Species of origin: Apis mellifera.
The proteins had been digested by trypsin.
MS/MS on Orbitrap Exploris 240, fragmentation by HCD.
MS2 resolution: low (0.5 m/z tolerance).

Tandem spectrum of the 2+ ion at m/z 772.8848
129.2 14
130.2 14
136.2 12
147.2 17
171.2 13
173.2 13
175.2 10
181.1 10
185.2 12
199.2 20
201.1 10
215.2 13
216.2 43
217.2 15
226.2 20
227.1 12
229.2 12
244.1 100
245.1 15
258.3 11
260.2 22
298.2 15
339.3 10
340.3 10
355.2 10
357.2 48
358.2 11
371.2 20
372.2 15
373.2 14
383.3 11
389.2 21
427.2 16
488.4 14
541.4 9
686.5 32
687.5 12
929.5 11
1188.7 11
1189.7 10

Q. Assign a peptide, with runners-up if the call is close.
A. NEIMQENPTVEIK - 0.99

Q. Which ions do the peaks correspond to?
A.
129.2	y1-H2O
147.2	y1
216.2	a2
226.2	b2-H2O
244.1	b2
260.2	y2
339.3	b3-H2O
340.3	b3-NH3
357.2	b3
358.2	b3 isotope
371.2	y3-H2O
389.2	y3
488.4	y4
686.5	y6
687.5	y6 isotope
929.5	y8
1188.7	y10
1189.7	y10 isotope

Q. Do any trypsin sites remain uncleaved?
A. Zero missed sites.

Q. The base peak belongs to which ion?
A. The m/z 244.1 peak is b2, meaning the first 2 residues (NE), charge 1+.

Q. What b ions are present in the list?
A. b2 and b3.